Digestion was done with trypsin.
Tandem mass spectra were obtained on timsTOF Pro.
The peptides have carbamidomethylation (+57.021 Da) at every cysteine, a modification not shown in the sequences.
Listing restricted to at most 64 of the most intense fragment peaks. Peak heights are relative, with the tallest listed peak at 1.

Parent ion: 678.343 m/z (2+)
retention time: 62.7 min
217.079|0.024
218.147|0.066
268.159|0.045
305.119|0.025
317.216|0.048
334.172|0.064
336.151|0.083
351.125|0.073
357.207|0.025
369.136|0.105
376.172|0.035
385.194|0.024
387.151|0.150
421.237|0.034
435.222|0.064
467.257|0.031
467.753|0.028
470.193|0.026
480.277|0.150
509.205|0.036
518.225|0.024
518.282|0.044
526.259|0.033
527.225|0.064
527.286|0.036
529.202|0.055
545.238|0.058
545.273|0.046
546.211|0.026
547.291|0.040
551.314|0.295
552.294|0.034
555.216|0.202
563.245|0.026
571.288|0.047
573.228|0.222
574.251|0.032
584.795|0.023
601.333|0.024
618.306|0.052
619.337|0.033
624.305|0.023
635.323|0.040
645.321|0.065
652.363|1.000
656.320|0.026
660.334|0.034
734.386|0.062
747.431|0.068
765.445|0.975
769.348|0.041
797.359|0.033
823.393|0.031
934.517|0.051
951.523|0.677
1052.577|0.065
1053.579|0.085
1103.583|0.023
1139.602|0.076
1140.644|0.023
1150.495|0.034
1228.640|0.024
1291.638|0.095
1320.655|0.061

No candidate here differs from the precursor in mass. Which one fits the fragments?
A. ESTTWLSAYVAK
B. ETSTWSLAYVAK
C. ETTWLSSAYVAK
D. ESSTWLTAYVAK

Answer: D, ESSTWLTAYVAK. Matched b and y ions: 6 for A, 4 for B, 5 for C and 10 for D.

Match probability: 99%
Assignments: 218.15: y2 | 317.22: y3 | 480.28: y4 | 551.31: y5 | 652.36: y6 | 765.45: y7 | 951.52: y8 | 1052.58: y9 | 1139.60: y10 | 217.08: b2 | 747.43: y7-H2O | 467.26: y8-H2O 2+ | 467.75: y8-NH3 2+ | 387.15: b4-H2O | 573.23: b5-H2O | 334.17: int(AYV) | 336.15: int(TAY) | 435.22: int(TAYV) | 1053.58: y9 iso1